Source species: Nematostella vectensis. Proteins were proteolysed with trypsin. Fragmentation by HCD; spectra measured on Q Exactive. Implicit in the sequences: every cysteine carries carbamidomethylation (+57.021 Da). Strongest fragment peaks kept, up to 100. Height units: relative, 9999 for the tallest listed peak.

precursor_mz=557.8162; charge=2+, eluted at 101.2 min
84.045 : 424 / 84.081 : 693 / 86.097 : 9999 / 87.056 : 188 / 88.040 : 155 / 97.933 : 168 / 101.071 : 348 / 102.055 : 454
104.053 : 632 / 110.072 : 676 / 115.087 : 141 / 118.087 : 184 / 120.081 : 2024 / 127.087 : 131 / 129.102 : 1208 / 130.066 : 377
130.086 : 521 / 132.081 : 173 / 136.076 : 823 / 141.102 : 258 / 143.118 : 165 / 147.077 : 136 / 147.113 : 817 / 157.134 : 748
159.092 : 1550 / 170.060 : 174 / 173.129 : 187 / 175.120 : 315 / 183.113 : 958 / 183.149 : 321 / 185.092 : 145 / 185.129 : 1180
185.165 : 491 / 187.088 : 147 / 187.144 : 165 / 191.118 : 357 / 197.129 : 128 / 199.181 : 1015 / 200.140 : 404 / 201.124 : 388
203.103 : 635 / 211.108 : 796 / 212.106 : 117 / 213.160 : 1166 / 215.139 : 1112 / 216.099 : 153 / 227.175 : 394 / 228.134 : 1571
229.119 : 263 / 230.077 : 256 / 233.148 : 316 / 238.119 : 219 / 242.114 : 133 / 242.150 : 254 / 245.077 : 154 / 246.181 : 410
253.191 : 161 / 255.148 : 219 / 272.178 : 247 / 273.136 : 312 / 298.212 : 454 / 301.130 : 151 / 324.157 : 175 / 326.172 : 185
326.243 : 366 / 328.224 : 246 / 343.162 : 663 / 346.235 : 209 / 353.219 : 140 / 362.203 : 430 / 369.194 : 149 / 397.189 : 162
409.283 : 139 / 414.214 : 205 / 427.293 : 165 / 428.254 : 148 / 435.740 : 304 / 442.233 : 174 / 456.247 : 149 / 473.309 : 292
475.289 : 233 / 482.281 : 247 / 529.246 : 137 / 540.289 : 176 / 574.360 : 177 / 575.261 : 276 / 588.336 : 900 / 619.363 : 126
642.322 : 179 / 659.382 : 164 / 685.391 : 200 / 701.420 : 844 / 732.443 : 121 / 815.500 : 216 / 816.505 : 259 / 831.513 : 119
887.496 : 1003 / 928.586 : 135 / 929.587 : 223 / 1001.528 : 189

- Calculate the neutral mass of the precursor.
  Neutral mass = 2 × (m/z − 1.00728) = 1113.618 Da.

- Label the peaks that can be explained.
  y1 147.113
y2 246.181
y4 473.309
y5 588.336
y6 701.420
y7 887.496
b2 228.134
b3 414.214
b5 642.322
y1-H2O 129.102
y1-NH3 130.086
y7-NH3²⁺ 435.740
b2-NH3 211.108
b3-NH3 397.189
a2 200.140
internal IV-CO 185.165
internal ID-CO 201.124
internal IV 213.160
internal ID 229.119
internal DN 230.077
internal NW-CO 273.136
internal NW 301.130
internal IDN 343.162
internal DNIV 442.233
internal IDNI 456.247
imm(K-NH3) 84.081
imm(L/I) 86.097
imm(N) 87.056
imm(D) 88.040
imm(W) 159.092

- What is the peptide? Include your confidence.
  LNWIDNIVK (99%)